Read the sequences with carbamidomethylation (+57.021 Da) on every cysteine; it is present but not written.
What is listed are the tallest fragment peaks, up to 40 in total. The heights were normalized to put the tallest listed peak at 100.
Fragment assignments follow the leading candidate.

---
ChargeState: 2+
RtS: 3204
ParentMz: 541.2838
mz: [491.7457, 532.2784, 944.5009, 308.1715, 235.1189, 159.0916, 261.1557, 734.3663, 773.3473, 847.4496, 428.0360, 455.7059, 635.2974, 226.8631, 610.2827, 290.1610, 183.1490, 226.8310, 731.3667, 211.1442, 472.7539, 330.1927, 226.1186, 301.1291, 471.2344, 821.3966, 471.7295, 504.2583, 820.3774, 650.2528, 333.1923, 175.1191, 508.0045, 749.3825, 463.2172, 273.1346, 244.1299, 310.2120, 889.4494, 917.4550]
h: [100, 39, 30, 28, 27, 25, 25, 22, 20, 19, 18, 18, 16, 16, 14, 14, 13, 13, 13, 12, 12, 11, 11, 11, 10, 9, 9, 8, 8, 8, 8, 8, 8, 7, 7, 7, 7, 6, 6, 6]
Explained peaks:
| m/z | ion |
|---|---|
| 333.1923 | y2 |
| 504.2583 | y4 |
| 635.2974 | y5 |
| 734.3663 | y6 |
| 847.4496 | y7 |
| 944.5009 | y8 |
| 472.7539 | y8++ |
| 235.1189 | b2 |
| 749.3825 | b7 |
| 330.1927 | b3-H2O |
| 731.3667 | b7-H2O |
| 532.2784 | parent-H2O++ |
| 310.2120 | int(PLV) |
| 159.0916 | imm(W) |
Suggested sequence: HPLVMGNWK
Conf.: confident
Modifications: none; Calculated mass: 1080.5539 Da; Intensity explained: 38%; Protein: Triosephosphate isomerase (tpiA, P0A860); Protein positions: 3-11; Neutral mass: 1080.553 Da; Order not fixed by the main ion series: G6-N7, W8-K9

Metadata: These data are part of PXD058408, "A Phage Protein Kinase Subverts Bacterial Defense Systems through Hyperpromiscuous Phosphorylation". The sample was sourced from Escherichia coli. The sample was digested using trypsin. MS2 fragmentation method: HCD.